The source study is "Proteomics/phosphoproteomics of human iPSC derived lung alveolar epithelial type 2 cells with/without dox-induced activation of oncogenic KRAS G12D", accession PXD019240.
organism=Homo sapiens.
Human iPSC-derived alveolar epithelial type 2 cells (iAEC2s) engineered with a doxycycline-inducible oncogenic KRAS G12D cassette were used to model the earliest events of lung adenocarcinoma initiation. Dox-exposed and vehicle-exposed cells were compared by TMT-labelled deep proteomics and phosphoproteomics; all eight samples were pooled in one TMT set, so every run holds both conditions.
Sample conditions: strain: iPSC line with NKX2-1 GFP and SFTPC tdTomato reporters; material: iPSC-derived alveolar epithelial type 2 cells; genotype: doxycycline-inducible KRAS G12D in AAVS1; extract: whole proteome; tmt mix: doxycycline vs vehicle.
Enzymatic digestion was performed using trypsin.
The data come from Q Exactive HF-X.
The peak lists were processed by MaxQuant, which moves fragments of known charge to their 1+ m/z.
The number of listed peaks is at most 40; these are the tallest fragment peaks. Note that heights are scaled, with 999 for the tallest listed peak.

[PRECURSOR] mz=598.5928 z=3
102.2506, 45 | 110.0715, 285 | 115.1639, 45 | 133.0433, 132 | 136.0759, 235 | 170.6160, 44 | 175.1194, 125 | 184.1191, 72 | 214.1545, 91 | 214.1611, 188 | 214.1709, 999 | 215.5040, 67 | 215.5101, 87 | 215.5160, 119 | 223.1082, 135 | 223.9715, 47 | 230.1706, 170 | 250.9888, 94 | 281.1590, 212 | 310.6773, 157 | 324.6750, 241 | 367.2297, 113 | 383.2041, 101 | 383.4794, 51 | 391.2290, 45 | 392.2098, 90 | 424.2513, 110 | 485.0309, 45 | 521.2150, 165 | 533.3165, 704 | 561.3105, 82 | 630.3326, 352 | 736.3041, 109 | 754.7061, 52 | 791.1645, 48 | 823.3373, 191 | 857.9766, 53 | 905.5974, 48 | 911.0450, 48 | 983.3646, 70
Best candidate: (tmt)-HGHSYC(cam)SSQGC(cam)ER, 0.99
Calculated monoisotopic mass: 1792.7572 Da; Intensity explained: 56%; Cleavages seen: 9 of 12; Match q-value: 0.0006; Observed mass: 1792.757 Da; Order not shown by the fragments: S8-Q9, G10-E12
Fragment assignments: immonium H = 110.0715; immonium C(cam) = 133.0433; immonium Y = 136.0759; y1 = 175.1194; b1(2+) = 184.1191; cleaved tag = 230.1706; b3(2+) = 281.1590; b4(2+) = 324.6750; b1 = 367.2297; b2 = 424.2513; y4 = 521.2150; a3 = 533.3165; b3 = 561.3105; b4-H2O = 630.3326; y6 = 736.3041; y7 = 823.3373; y8 = 983.3646